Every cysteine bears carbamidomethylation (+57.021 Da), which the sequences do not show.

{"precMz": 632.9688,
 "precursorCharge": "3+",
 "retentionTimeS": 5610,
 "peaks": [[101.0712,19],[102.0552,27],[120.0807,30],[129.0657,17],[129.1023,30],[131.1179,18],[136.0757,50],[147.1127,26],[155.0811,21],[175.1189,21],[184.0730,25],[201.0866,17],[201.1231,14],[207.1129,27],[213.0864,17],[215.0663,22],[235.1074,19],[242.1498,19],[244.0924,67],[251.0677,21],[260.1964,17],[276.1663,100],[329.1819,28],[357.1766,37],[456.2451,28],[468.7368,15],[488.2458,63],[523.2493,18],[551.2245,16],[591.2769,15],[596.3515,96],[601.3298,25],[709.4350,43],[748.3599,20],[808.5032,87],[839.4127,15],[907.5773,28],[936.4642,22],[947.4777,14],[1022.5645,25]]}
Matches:
  YAENILAESSAM[+15.9949]LPDTR, probability 90%
Modified residues: oxidation on M12
Formula: C80H129N21O30S
Precursor mass error: -4.7 ppm
Matched intensity: 33%
Bonds covered: 7 of 16
Peak identities:
y2: 276.1663
y4: 488.2458
imm(Y): 136.0757
int(ENI): 357.1766
imm(E): 102.0552
a2: 207.1129
y5: 601.3298
y1: 175.1189
y6: 748.3599
b2: 235.1074
b5: 591.2769

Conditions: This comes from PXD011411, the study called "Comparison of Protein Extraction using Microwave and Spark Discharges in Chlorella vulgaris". Taxon: Chlorella vulgaris. The sample: material: whole cells; treatment: spark discharge; extract: pellet; time: directly processed. For digestion, trypsin was used. The fragmentation method was HCD, and the measurements were made on Q Exactive.